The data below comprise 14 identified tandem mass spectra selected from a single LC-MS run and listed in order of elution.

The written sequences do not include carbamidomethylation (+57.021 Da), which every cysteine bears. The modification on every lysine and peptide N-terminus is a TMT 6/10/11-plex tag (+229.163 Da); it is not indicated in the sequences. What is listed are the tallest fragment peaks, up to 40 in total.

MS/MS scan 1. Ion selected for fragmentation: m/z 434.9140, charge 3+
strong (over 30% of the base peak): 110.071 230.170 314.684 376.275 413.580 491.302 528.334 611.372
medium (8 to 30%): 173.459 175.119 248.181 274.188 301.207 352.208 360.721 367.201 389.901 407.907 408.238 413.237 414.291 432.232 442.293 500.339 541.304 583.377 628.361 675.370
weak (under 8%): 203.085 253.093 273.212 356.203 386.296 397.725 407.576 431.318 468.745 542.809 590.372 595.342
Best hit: ALNM(ox)HDK (99%)
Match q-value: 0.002; Source protein: Deoxyribose-phosphate aldolase (DERA, Q9Y315); Neutral mass: 1301.720 Da
Peak assignments: y1 = 376.275 | y2 = 491.302 | y3 = 628.361 | y3++ = 314.684 | b1 = 301.207 | b2 = 414.291 | b3 = 528.334 | b4 = 675.370 | b4-CH4SO = 611.372 | a1 = 273.212 | a2 = 386.296 | a3 = 500.339 | parent-CH4SO+++ = 413.580 | int. HD = 253.093 | Imm-H = 110.071 | tag ion = 230.170

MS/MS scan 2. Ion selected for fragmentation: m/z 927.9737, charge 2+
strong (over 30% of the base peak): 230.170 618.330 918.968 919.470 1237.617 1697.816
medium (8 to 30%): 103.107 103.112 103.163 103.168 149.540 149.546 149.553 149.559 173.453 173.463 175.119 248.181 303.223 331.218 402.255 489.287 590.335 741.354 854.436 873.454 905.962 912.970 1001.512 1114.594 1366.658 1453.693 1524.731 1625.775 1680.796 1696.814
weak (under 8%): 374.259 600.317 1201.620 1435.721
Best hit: TASEPSAQLSYASTGR (99%)
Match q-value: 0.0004; Source protein: Exocyst complex component 4 (EXOC4, Q96A65); Neutral mass: 1853.933 Da
Peak assignments: y1 = 175.119 | y7 = 741.354 | y8 = 854.436 | y12 = 1237.617 | y13 = 1366.658 | y14 = 1453.693 | y15 = 1524.731 | b1 = 331.218 | b2 = 402.255 | b3 = 489.287 | b4 = 618.330 | b7 = 873.454 | b8 = 1001.512 | b9 = 1114.594 | b10 = 1201.620 | b12 = 1435.721 | b4-H2O = 600.317 | a1 = 303.223 | a2 = 374.259 | a4 = 590.335 | parent-H2O++ = 918.968 | tag ion = 230.170 | parent-H2O++ 13C = 919.470

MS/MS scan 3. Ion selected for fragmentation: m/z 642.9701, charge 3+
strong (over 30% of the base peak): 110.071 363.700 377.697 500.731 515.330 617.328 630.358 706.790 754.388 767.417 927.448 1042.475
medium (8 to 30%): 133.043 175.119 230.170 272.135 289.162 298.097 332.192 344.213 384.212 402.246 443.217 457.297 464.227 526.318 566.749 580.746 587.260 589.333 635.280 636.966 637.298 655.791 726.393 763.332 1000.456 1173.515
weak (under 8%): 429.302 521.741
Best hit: NLCHMDCHDLLNR (99%)
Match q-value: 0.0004; Source protein: Sperm acrosome-associated protein 5 (SPACA5, Q96QH8); Neutral mass: 1925.888 Da
Peak assignments: y1 = 175.119 | y2 = 289.162 | y3 = 402.246 | y4 = 515.330 | y5 = 630.358 | y6 = 767.417 | y6++ = 384.212 | y7 = 927.448 | y7++ = 464.227 | y8 = 1042.475 | y8++ = 521.741 | y9 = 1173.515 | y9++ = 587.260 | y10++ = 655.791 | b1 = 344.213 | b2 = 457.297 | b3 = 617.328 | b4 = 754.388 | b4++ = 377.697 | b5++ = 443.217 | b6 = 1000.456 | b6++ = 500.731 | b7++ = 580.746 | b9++ = 706.790 | b10++ = 763.332 | y2-NH3 = 272.135 | a2 = 429.302 | a3 = 589.333 | a4 = 726.393 | parent-H2O+++ = 636.966 | parent-NH3+++ = 637.298 | int. CH = 298.097 | Imm-H = 110.071 | Imm-C(cam) = 133.043 | tag ion = 230.170

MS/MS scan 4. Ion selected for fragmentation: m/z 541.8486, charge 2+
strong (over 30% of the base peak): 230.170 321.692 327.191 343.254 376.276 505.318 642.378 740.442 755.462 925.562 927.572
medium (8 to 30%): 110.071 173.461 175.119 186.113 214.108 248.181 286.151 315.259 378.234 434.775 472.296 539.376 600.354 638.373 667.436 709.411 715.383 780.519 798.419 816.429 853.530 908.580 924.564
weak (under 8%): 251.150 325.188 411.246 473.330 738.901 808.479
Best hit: LPVQLQR (95%)
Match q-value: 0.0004; Neutral mass: 1081.683 Da
Peak assignments: y1 = 175.119 | y6 = 740.442 | b1 = 343.254 | b3 = 539.376 | b4 = 667.436 | b5 = 780.519 | b6 = 908.580 | y2-NH3 = 286.151 | a1 = 315.259 | int. PVQ = 325.188 | tag ion = 230.170

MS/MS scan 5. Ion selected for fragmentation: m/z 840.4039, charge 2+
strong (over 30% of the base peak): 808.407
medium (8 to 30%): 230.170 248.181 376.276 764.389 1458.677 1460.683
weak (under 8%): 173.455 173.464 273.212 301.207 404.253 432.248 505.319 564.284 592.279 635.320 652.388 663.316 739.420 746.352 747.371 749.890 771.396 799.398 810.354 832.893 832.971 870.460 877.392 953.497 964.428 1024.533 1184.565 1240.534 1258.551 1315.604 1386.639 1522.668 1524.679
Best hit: AMCAM(ox)MSFEK (99%)
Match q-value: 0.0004; Source protein: Protein-glutamine gamma-glutamyltransferase 4 (TGM4, P49221); Neutral mass: 1678.793 Da
Peak assignments: y1 = 376.276 | y2 = 505.319 | y3 = 652.388 | y4 = 739.420 | y5 = 870.460 | b1 = 301.207 | b2 = 432.248 | b3 = 592.279 | b4 = 663.316 | b5 = 810.354 | y6-CH4SO = 953.497 | y7-CH4SO = 1024.533 | y8-CH4SO = 1184.565 | y9-CH4SO = 1315.604 | b5-CH4SO = 746.352 | b6-CH4SO = 877.392 | b7-CH4SO = 964.428 | b9-CH4SO = 1240.534 | a1 = 273.212 | a2 = 404.253 | a3 = 564.284 | a4 = 635.320 | parent-CH4SO++ = 808.407 | tag ion = 230.170

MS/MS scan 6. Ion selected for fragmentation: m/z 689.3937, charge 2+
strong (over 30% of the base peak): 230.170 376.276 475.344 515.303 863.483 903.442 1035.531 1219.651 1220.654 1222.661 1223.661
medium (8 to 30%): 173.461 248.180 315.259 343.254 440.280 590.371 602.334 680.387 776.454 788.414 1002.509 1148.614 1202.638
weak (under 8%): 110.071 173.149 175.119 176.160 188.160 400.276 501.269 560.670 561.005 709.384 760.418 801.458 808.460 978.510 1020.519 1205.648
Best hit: LGDSWDVK (99%)
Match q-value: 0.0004; Source protein: Pancreatic adenocarcinoma up-regulated factor (ZG16B, Q96DA0); Neutral mass: 1376.773 Da
Peak assignments: y1 = 376.276 | y2 = 475.344 | y3 = 590.371 | y4 = 776.454 | y5 = 863.483 | y6 = 978.510 | y7 = 1035.531 | b1 = 343.254 | b2 = 400.276 | b3 = 515.303 | b4 = 602.334 | b5 = 788.414 | b6 = 903.442 | b7 = 1002.509 | a1 = 315.259 | a5 = 760.418 | parent-H2O++ = 680.387 | tag ion = 230.170

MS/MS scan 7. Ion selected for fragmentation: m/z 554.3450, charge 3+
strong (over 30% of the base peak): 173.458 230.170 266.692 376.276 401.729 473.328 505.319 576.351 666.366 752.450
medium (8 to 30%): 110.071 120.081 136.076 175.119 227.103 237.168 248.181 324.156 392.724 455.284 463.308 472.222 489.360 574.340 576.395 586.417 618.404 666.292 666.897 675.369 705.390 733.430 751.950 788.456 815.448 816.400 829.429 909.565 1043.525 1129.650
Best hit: VMAGSLLLDKR (90%)
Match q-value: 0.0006; Source protein: Cytoplasmic FMR1-interacting protein 1 (CYFIP1, Q7L576); Neutral mass: 1660.013 Da
Peak assignments: y1 = 175.119 | y2++ = 266.692 | y10++ = 666.897 | b5 = 675.369 | b6 = 788.456 | b9 = 1129.650 | tag ion = 230.170

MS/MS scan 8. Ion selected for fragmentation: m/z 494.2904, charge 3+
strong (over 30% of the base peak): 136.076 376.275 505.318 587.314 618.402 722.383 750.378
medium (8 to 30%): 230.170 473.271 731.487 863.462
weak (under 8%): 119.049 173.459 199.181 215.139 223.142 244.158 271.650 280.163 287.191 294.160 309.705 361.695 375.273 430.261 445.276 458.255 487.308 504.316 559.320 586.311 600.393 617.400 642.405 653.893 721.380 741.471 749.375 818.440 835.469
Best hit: GWNYILEK (99%)
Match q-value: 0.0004; Source protein: Nicotinamide phosphoribosyltransferase (NAMPT, P43490); Neutral mass: 1479.849 Da
Peak assignments: y1 = 376.275 | y2 = 505.318 | y3 = 618.402 | y3++ = 309.705 | y4 = 731.487 | b1 = 287.191 | b2 = 473.271 | b3 = 587.314 | b4 = 750.378 | b5 = 863.462 | y2-H2O = 487.308 | y2-H2O++ = 244.158 | y3-H2O = 600.393 | a2 = 445.276 | a3 = 559.320 | a4 = 722.383 | a5 = 835.469 | Imm-Y = 136.076 | tag ion = 230.170

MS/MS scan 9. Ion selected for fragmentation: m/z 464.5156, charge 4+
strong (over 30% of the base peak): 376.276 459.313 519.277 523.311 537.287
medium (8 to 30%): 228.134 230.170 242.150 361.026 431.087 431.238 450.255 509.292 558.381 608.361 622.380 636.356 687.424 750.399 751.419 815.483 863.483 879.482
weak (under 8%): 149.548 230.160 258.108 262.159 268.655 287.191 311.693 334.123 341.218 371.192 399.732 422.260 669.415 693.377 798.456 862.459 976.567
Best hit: GYSVGGLLQEVM(ox)K (99%)
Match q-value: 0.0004; Source protein: A-kinase anchor protein 4 (AKAP4, Q5JQC9); Neutral mass: 1854.033 Da
Peak assignments: y1 = 376.276 | y2 = 523.311 | y2++ = 262.159 | y3 = 622.380 | y3++ = 311.693 | y4 = 751.419 | y5 = 879.482 | b1 = 287.191 | b2 = 450.255 | b3 = 537.287 | b4 = 636.356 | b5 = 693.377 | b6 = 750.399 | b7 = 863.483 | b8 = 976.567 | y2-CH4SO = 459.313 | y2-CH4SO++ = 230.160 | y3-CH4SO = 558.381 | y4-CH4SO = 687.424 | y5-CH4SO = 815.483 | y5-NH3 = 862.459 | y5-H2O++ = 431.238 | b3-H2O = 519.277 | a2 = 422.260 | a3 = 509.292 | a4 = 608.361 | int. GGL = 228.134 | int. LQ = 242.150 | int. QE = 258.108 | int. GGLL = 341.218 | int. LQE = 371.192 | tag ion = 230.170

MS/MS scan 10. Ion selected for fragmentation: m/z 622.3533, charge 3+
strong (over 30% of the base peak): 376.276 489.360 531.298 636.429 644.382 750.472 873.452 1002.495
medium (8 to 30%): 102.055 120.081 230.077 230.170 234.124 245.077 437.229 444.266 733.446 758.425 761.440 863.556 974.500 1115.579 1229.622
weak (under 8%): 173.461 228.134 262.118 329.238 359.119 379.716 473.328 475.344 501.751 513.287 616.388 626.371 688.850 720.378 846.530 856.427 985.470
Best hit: VDSLNDEINFLK (99%)
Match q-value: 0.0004; Source protein: Keratin, type II cytoskeletal 4 (KRT4, P19013); Neutral mass: 1864.038 Da
Peak assignments: y1 = 376.276 | y2 = 489.360 | y3 = 636.429 | y4 = 750.472 | y5 = 863.556 | b1 = 329.238 | b2 = 444.266 | b3 = 531.298 | b4 = 644.382 | b5 = 758.425 | b6 = 873.452 | b7 = 1002.495 | b8 = 1115.579 | b9 = 1229.622 | y4-NH3 = 733.446 | y5-NH3 = 846.530 | b3-H2O = 513.287 | b4-H2O = 626.371 | b6-NH3 = 856.427 | b7-NH3 = 985.470 | a4 = 616.388 | a7 = 974.500 | int. LN = 228.134 | int. ND = 230.077 | int. NF-CO = 234.124 | int. DE = 245.077 | int. NF = 262.118 | int. NDE = 359.119 | Imm-E = 102.055 | Imm-F = 120.081 | tag ion = 230.170

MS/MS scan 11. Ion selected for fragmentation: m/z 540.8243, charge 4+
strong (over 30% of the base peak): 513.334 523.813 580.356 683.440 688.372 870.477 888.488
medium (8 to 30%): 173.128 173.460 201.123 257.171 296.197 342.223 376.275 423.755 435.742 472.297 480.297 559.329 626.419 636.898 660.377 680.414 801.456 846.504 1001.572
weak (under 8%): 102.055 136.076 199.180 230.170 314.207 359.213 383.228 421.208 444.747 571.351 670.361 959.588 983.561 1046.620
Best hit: ELSELSLLSLYGIHK (99%)
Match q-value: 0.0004; Source protein: Prostatic acid phosphatase (ACP3, P15309); Neutral mass: 2159.268 Da
Peak assignments: y1 = 376.275 | y2 = 513.334 | y2++ = 257.171 | y3 = 626.419 | y4 = 683.440 | y4++ = 342.223 | y5 = 846.504 | y5++ = 423.755 | y6 = 959.588 | y6++ = 480.297 | y7 = 1046.620 | y7++ = 523.813 | y8++ = 580.356 | y9++ = 636.898 | y10++ = 680.414 | b1 = 359.213 | b2 = 472.297 | b3 = 559.329 | b4 = 688.372 | b5 = 801.456 | b6 = 888.488 | b7 = 1001.572 | y8-H2O++ = 571.351 | b4-H2O = 670.361 | b6-H2O = 870.477 | b7-H2O = 983.561 | a4 = 660.377 | int. LS-CO = 173.128 | int. LS = 201.123 | int. LSL-H2O = 296.197 | int. LSL = 314.207 | int. SLYG = 421.208 | Imm-E = 102.055 | Imm-Y = 136.076 | tag ion = 230.170

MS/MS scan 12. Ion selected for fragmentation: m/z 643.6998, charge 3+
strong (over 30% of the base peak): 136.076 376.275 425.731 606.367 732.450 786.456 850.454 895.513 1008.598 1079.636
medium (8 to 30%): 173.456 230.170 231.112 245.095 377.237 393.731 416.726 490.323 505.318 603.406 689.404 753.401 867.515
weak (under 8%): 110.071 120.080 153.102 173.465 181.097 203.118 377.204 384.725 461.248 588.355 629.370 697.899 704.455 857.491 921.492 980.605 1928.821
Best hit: FLLEYIAPM(ox)TEK (99%)
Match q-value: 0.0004; Source protein: Procollagen-lysine,2-oxoglutarate 5-dioxygenase 1 (PLOD1, Q02809); Neutral mass: 1928.078 Da
Peak assignments: y1 = 376.275 | y2 = 505.318 | y3 = 606.367 | y4 = 753.401 | y4++ = 377.204 | y5 = 850.454 | y5++ = 425.731 | y6 = 921.492 | y6++ = 461.248 | b1 = 377.237 | b2 = 490.323 | b3 = 603.406 | b4 = 732.450 | b5 = 895.513 | b6 = 1008.598 | b7 = 1079.636 | y3-H2O = 588.355 | y4-CH4SO = 689.404 | y5-CH4SO = 786.456 | y5-CH4SO++ = 393.731 | y5-H2O++ = 416.726 | y6-CH4SO = 857.491 | a4 = 704.455 | a5 = 867.515 | a6 = 980.605 | int. PM(ox) = 245.095 | Imm-F = 120.080 | Imm-Y = 136.076 | tag ion = 230.170

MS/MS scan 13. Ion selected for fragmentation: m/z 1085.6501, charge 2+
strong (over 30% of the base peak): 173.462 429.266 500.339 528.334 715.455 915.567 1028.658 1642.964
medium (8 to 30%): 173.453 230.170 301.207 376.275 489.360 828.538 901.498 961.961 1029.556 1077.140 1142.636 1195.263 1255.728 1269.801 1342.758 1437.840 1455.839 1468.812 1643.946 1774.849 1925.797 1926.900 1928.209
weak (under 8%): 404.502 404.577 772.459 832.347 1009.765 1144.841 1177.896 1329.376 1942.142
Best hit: AQVPFEQILSLPELK (99%)
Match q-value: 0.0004; Source protein: Calcium and integrin-binding protein 1 (CIB1, Q99828); Neutral mass: 2169.286 Da
Peak assignments: y1 = 376.275 | y2 = 489.360 | y4 = 715.455 | y5 = 828.538 | y6 = 915.567 | y7 = 1028.658 | y9 = 1269.801 | y12 = 1642.964 | b1 = 301.207 | b2 = 429.266 | b3 = 528.334 | b5 = 772.459 | b6 = 901.498 | b7 = 1029.556 | b8 = 1142.636 | b9 = 1255.728 | b10 = 1342.758 | b11 = 1455.839 | b11-H2O = 1437.840 | a3 = 500.339 | parent-NH3++ = 1077.140 | tag ion = 230.170

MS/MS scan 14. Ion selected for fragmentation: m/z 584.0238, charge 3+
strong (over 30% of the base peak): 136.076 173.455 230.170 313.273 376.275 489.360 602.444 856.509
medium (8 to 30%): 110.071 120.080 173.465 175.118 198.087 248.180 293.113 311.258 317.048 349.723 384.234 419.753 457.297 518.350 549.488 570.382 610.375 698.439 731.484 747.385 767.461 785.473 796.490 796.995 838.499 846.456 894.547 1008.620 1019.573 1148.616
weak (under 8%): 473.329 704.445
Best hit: QVIQSAYEIIK (99%)
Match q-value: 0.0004; Source protein: L-lactate dehydrogenase C chain (LDHC, P07864); Neutral mass: 1749.050 Da
Peak assignments: y1 = 376.275 | y2 = 489.360 | y3 = 602.444 | y4 = 731.484 | y5 = 894.547 | b2 = 457.297 | b3 = 570.382 | b4 = 698.439 | b5 = 785.473 | b6 = 856.509 | b7 = 1019.573 | b8 = 1148.616 | b5-H2O = 767.461 | b6-H2O = 838.499 | int. YE = 293.113 | Imm-Y = 136.076 | tag ion = 230.170

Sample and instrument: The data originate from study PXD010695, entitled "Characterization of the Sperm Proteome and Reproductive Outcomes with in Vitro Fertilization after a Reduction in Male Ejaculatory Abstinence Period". The sample is from Homo sapiens. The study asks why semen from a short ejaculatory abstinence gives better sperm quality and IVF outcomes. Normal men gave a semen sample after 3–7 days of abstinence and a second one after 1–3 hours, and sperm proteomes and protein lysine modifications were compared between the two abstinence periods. Proteolysis: trypsin. Acquisition: HCD on Orbitrap Fusion.